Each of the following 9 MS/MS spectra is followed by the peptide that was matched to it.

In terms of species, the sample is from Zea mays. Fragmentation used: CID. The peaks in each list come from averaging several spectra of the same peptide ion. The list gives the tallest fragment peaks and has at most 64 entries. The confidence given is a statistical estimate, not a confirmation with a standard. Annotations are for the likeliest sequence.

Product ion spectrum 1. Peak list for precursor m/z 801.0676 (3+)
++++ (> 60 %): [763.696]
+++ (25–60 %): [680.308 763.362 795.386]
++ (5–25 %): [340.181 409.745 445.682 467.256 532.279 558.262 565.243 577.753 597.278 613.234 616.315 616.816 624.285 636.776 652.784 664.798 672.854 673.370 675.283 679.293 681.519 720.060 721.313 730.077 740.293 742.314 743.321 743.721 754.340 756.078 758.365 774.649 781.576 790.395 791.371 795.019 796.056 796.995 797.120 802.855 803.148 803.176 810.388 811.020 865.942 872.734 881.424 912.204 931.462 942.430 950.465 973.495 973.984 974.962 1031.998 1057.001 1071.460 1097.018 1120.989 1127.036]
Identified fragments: 616.315: y10++, 672.854: y11++, 865.942: y15++, 973.984: y17++, 763.362: y20+++, 340.181: b3, 742.314: b7, 942.430: b9, 795.386: precursor-NH3+++, 616.816: y10++ isotope, 763.696: y20+++ isotope
Ranking:
* LPEDSEASIDLPSDDLRPYLR (confidence 90%)
Calculated mass: 2400.1809 Da

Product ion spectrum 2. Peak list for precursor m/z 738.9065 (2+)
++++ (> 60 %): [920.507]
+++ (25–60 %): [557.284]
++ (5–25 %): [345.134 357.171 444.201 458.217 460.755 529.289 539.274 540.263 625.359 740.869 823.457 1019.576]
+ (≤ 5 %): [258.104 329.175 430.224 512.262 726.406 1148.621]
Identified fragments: 625.359: y6, 726.406: y7, 823.457: y8, 920.507: y9, 460.755: y9++, 1019.576: y10, 1148.621: y11, 329.175: b3, 458.217: b4, 557.284: b5, 539.274: b5-H2O, 540.263: b5-NH3, 430.224: a4, 529.289: a5, 258.104: internal QE, 345.134: internal SQE, 357.171: internal QEV, 444.201: internal SQEV
Ranking:
* LSQEVPPTPGQPVK (confidence 90%)
Calculated mass: 1475.7984 Da

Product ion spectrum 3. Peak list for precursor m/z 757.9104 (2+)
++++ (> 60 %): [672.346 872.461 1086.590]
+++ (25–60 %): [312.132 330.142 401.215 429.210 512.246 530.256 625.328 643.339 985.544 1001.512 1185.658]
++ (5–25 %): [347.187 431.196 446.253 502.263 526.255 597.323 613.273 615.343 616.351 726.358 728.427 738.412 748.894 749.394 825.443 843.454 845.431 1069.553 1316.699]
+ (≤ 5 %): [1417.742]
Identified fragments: 347.187: y3, 446.253: y4, 672.346: y6, 872.461: y8, 985.544: y9, 1086.590: y10, 1185.658: y11, 1316.699: y12, 1417.742: y13, 330.142: b3, 429.210: b4, 530.256: b5, 643.339: b6, 843.454: b8, 1069.553: b10, 312.132: b3-H2O, 512.246: b5-H2O, 625.328: b6-H2O, 738.412: b7-H2O, 825.443: b8-H2O, 401.215: a4, 502.263: a5, 615.343: a6, 748.894: precursor-H2O++, 749.394: precursor-NH3++
Ranking:
* PTMVTILSPEVAEK (confidence 99%)
Calculated mass: 1513.8062 Da

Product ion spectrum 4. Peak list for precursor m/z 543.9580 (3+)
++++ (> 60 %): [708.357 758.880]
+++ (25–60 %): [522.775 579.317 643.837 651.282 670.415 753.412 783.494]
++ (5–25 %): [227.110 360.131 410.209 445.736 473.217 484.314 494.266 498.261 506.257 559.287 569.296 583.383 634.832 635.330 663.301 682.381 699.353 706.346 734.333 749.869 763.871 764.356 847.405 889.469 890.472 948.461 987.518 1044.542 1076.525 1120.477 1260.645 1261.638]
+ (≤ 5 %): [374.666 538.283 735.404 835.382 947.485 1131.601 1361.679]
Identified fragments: 227.110: y2, 498.261: y5, 569.296: y6, 682.381: y7, 753.412: y8, 890.472: y9, 445.736: y9++, 987.518: y10, 494.266: y10++, 1044.542: y11, 522.775: y11++, 579.317: y12++, 643.837: y13++, 708.357: y14++, 758.880: y15++, 506.257: y15+++, 473.217: b4, 948.461: b9, 735.404: y8-H2O, 634.832: y13-H2O++, 699.353: y14-H2O++, 749.869: y15-H2O++, 360.131: internal TEE, 635.330: y13-H2O++ isotope
Ranking:
* LTEELGPHALASALAH (confidence 99%)
Calculated mass: 1628.8522 Da

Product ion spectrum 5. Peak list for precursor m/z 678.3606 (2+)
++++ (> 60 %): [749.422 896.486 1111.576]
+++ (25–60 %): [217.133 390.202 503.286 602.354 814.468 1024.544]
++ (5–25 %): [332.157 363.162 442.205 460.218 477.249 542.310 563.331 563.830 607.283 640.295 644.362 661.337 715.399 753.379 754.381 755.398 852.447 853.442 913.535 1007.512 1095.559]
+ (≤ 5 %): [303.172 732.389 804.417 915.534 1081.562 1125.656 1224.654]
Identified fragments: 303.172: y2, 390.202: y3, 503.286: y4, 602.354: y5, 749.422: y6, 896.486: y7, 1024.544: y8, 1111.576: y9, 1224.654: y10, 332.157: b3, 460.218: b4, 607.283: b5, 732.389: y6-NH3, 1007.512: y8-NH3, 442.205: b4-H2O, 217.133: a2, 363.162: internal SQF
Ranking:
* MISQFFVLSQR (confidence 99%)
Calculated mass: 1354.7067 Da

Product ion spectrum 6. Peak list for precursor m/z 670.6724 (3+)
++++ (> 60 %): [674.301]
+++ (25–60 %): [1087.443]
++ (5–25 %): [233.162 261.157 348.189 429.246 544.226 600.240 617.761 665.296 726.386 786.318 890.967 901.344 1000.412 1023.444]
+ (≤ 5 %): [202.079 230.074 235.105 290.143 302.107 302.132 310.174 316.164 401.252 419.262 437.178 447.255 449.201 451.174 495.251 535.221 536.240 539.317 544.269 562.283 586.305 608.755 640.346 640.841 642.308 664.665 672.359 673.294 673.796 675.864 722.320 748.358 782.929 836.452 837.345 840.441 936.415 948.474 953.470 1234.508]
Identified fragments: 310.174: y2, 495.251: y4, 836.452: y7, 539.317: y9++, 640.346: y11++, 675.864: y12++, 726.386: y13++, 782.929: y14++, 840.441: y15++, 890.967: y16++, 948.474: y17++, 230.074: b2, 202.079: a2, 664.665: precursor-H2O+++, 640.841: y11++ isotope
Ranking:
* NDTDLTASDLKELVGQYK (confidence 90%)
Calculated mass: 2008.9953 Da | Protein: Pyruvate, phosphate dikinase 1, chloroplastic (PPDK1, P11155)

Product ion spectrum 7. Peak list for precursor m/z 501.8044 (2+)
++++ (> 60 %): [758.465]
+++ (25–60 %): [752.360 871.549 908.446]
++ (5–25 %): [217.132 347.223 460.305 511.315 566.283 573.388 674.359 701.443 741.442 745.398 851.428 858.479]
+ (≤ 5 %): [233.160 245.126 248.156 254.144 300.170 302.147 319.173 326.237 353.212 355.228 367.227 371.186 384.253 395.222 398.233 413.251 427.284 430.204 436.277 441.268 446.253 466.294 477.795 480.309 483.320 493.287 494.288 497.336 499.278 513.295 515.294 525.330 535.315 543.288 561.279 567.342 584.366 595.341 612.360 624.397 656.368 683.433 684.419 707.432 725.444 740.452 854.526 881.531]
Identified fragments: 248.156: y2, 347.223: y3, 460.305: y4, 573.388: y5, 701.443: y6, 758.465: y7, 871.549: y8, 436.277: y8++, 245.126: b2, 302.147: b3, 430.204: b4, 543.288: b5, 656.368: b6, 683.433: y6-H2O, 684.419: y6-NH3, 740.452: y7-H2O, 741.442: y7-NH3, 854.526: y8-NH3, 217.132: a2, 515.294: a5, 493.287: precursor-NH3++, 326.237: internal ILV, 355.228: internal QIL, 427.284: internal ILVT
Ranking:
* MLGQILVTK (confidence 99%)
Calculated mass: 1001.5943 Da

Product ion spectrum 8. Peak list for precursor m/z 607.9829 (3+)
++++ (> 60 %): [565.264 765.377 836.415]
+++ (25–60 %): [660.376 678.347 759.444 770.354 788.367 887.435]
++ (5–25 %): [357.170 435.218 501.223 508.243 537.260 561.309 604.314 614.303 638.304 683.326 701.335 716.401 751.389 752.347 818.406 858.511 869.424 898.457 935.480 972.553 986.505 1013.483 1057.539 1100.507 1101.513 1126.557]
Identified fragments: 508.243: y4, 565.264: y5, 678.347: y6, 765.377: y7, 836.415: y8, 935.480: y9, 501.223: b4, 614.303: b5, 701.335: b6, 788.367: b7, 887.435: b8, 986.505: b9, 1057.539: b10, 818.406: y8-H2O, 683.326: b6-H2O, 770.354: b7-H2O, 869.424: b8-H2O, 435.218: b8-H2O++, 1126.557: b11-H2O
Ranking:
* NKEELSSVVASLGGFER (confidence 99%)
Calculated mass: 1820.9268 Da

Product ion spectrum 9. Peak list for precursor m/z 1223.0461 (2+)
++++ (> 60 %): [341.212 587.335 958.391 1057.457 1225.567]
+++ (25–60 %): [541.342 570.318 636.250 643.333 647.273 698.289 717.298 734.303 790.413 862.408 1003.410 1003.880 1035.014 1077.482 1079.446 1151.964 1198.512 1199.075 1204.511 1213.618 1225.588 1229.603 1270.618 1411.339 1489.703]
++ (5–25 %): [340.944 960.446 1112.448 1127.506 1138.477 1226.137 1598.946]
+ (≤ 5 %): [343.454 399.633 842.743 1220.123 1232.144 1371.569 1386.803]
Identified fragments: 647.273: y5, 734.303: y6, 958.391: y8, 1057.457: y9, 1204.511: y10, 1003.410: y16++, 341.212: b3, 587.335: b5, 862.408: b7, 570.318: b5-NH3, 1371.569: b11-NH3
Ranking:
* LLNVFC[Carbamidomethyl]DYESFVHSSPQC[Carbamidomethyl]DK (confidence 90%)
Calculated mass: 2444.0777 Da